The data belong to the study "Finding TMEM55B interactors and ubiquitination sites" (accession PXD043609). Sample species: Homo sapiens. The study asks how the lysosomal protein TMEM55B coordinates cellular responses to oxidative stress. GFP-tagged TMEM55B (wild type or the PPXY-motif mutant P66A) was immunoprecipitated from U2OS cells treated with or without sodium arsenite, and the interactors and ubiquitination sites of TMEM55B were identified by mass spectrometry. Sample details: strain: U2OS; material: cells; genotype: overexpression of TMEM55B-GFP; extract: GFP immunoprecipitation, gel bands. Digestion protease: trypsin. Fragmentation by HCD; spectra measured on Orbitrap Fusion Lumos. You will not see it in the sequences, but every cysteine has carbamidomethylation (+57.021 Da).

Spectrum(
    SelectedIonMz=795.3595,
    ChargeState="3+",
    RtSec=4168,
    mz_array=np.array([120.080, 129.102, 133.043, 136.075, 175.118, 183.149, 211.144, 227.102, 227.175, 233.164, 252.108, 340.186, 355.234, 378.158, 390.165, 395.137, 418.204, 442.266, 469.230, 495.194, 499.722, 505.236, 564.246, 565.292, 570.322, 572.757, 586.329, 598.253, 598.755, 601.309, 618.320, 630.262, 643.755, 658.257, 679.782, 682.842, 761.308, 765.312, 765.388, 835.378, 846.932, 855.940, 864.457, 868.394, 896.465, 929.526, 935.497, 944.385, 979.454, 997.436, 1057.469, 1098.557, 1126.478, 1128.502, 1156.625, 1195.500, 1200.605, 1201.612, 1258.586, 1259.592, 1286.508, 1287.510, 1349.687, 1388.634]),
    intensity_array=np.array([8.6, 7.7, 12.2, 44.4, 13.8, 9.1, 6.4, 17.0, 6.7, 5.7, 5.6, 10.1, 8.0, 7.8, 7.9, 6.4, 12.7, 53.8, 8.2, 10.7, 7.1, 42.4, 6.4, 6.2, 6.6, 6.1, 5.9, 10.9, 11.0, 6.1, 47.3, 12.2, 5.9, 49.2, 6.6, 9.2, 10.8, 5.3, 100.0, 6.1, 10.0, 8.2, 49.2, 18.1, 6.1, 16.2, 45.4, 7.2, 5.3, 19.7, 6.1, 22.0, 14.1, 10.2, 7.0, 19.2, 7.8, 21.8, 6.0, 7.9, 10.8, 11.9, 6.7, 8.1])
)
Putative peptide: NHDQYPLEECYAVFISNER (99%)
Elemental formula: C104H150N28O35S | Matched intensity: 64% | Backbone bonds with an ion: 15 of 18 | Protein: Protein N-terminal glutamine amidohydrolase (NTAQ1, Q96HA8) | Taxon: Homo sapiens | Measured neutral mass: 2383.057 Da
Peaks accounted for: y6+ 765.388, y7+ 864.457, b5+ 658.257, y5+ 618.320, y8+ 935.497, imm Y 136.075, y4+ 505.236, y9+ 1098.557, b8+ 997.436, b7+ 868.394, b9+ 1126.478, y1+ 175.118, y3+ 418.204, imm C(cam) 133.043, a5+ 630.262, b10+ iso1 1287.510, b10+ 1286.508, b4+ 495.194, internal-PLE 340.186, internal-PL-CO 183.149, imm F 120.080, internal-PLEE 469.230, y10+ iso1 1259.592, b6++ 378.158, internal-CYA 395.137, internal-PL 211.144, y10+ 1258.586, b10++ 643.755, b2+ 252.108